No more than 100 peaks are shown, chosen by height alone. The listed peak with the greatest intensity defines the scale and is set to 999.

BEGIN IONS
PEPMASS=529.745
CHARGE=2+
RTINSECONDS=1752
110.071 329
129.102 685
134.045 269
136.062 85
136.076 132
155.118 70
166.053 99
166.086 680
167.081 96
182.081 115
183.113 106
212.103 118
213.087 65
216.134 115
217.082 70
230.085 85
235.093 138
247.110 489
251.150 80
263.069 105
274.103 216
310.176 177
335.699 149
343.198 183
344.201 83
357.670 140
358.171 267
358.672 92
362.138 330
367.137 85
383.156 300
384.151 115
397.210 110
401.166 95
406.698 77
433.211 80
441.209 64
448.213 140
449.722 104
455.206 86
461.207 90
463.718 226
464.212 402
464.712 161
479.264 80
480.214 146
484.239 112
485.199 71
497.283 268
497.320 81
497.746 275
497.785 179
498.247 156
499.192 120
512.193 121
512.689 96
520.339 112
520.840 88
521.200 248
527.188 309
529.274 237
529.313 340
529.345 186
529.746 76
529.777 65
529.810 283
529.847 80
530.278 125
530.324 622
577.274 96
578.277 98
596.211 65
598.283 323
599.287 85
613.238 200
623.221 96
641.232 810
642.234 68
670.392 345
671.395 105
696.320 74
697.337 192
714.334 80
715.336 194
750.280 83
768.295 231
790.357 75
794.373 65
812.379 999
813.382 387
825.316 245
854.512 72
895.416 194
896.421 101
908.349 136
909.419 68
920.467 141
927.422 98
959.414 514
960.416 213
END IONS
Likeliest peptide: VM(ox)DVNSSKY
Estimated confidence: 0.99
Calculated monoisotopic mass: 1057.4750 Da
Intensity explained: 29%
Bonds covered: 8 of 8
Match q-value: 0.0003
Protein match: Ankyrin repeat and KH domain-containing protein 1 (ANKHD1, Q8IWZ3)
Measured neutral mass: 1057.475 Da
Residues the ladder does not order: none
Matched peaks: 812.379: y7; 959.414: y8; 247.110: b2; 813.382: y7 13C; 362.138: b3; 598.283: y5; 497.746: p-CH4SO^2; 960.416: y8 13C; 895.416: y8-CH4SO; 310.176: y2; 498.247: p-CH4SO^2 13C; 480.214: y8^2; 448.213: y8-CH4SO^2; 136.076: Y immonium; 182.081: y1; 484.239: y4; 397.210: y3; 183.113: b2-CH4SO; 896.421: y8-CH4SO 13C; 461.207: b4; 599.287: y5 13C; 433.211: a4; 529.746: p^2; 794.373: y7-H2O

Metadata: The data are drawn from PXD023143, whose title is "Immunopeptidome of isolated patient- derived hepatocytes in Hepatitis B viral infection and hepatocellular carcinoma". The biological material was derived from Homo sapiens. Sample conditions: extract: HLA-I bound peptides (immunoprecipitation). Digestion enzyme: none used. Instrument and fragmentation method: Orbitrap Fusion Lumos, HCD.